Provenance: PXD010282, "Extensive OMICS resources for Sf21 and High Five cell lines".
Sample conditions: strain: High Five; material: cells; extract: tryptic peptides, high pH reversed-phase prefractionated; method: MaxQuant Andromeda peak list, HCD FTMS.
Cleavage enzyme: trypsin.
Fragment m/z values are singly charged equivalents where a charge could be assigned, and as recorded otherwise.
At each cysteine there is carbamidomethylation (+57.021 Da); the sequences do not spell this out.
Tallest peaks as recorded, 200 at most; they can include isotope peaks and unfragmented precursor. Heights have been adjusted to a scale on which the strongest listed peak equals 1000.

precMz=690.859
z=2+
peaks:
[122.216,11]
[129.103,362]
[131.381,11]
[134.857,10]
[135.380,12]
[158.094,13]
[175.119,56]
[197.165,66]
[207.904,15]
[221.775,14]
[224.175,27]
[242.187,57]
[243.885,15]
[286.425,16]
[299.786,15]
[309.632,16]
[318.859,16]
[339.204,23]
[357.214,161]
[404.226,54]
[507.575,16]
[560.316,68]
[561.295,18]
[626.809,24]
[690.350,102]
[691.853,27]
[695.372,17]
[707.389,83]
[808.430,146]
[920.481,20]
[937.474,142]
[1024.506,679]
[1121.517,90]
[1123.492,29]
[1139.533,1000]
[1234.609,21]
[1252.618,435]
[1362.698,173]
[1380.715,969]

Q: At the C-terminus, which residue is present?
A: Arginine, symbol R.

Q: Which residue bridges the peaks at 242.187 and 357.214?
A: The match is asparagine (N) with deamidation: gap 115.027, residue mass 115.027.

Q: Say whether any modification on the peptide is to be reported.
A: Yes. Modification(s): deamidation on N3.

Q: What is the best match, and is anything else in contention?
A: KLN[Deamidated]SETFGVASAR - high, 99%

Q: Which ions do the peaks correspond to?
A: 158.094 (y1-NH3), 175.119 (y1), 224.175 (b2-H2O), 242.187 (b2), 339.204 (b3-H2O), 357.214 (b3), 404.226 (y4), 560.316 (y6), 626.809 (y12²⁺), 707.389 (y7), 808.430 (y8), 937.474 (y9), 1024.506 (y10), 1121.517 (y11-H2O), 1139.533 (y11), 1234.609 (y12-H2O), 1252.618 (y12), 1380.715 (precursor)